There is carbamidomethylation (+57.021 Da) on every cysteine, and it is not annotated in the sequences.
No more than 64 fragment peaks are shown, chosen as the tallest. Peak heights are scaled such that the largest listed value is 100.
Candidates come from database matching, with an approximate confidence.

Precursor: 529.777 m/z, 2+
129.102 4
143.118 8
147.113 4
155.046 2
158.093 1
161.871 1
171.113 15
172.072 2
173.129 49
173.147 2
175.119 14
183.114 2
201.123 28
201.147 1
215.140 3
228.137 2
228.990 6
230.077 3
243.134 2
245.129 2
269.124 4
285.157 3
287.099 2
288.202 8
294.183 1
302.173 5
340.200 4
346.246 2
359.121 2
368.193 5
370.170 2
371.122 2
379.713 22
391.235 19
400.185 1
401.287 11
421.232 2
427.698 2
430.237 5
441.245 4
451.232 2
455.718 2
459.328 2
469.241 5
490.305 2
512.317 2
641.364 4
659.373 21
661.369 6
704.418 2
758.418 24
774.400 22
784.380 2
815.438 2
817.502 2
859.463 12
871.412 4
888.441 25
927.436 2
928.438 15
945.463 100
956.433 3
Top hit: IGNDEELLR - 99%
Theoretical neutral mass: 1057.5404 Da
Matched intensity: 52%
Bond coverage: 7 of 8
Stretches of unproven order: none
Marked peaks:
945.463  y8
888.441  y7
774.400  y6
659.373  y5
928.438  y8-NH3
171.113  b2
175.119  y1
401.287  y3
288.202  y2
143.118  a2
641.364  y5-H2O
871.412  y7-NH3
285.157  b3
215.140  EL-CO internal
230.077  ND internal
287.099  GND internal
512.317  y4-H2O
172.072  GN internal
359.121  NDE internal
243.134  EL internal
158.093  y1-NH3
400.185  b4

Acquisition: Sample conditions: organism: Metallosphaera javensis; material: whole cells; treatment: none (host monoculture). The proteins were cleaved with trypsin. The peptide ions were fragmented by HCD; the mass spectrometer was Orbitrap Exploris 480.